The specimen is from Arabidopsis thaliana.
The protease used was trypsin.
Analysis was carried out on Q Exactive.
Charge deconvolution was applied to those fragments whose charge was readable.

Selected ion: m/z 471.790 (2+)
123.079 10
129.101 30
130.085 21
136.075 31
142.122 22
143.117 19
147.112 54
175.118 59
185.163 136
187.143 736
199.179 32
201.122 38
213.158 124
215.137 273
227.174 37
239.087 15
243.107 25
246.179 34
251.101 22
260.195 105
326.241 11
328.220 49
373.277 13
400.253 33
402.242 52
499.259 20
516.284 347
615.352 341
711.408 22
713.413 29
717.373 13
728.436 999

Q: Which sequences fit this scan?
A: {"TILVNGAVR": 0.99}

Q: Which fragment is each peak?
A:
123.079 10 ?
129.101 30 ?
130.085 21 ?
136.075 31 ?
142.122 22 ?
143.117 19 ?
147.112 54 ?
175.118 59 y1
185.163 136 internal LV-CO
187.143 736 a2
199.179 32 internal IL-CO
201.122 38 ?
213.158 124 internal LV
215.137 273 b2
227.174 37 internal IL
239.087 15 ?
243.107 25 internal NGA
246.179 34 ?
251.101 22 ?
260.195 105 ?
326.241 11 internal ILV
328.220 49 b3
373.277 13 ?
400.253 33 ?
402.242 52 y4
499.259 20 y5-NH3
516.284 347 y5
615.352 341 y6
711.408 22 y7-NH3
713.413 29 ?
717.373 13 ?
728.436 999 y7

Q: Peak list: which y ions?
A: y1, y4, y5, y6 and y7.

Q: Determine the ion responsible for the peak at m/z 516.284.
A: m/z 516.284, ion y5, the last 5 residues (NGAVR), charge 1+.

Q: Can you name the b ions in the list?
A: b2 and b3.

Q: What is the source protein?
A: T26J12.6 protein (T26J12.6, O49300), residues 327 to 335; it is shared, with other genes numbering 5.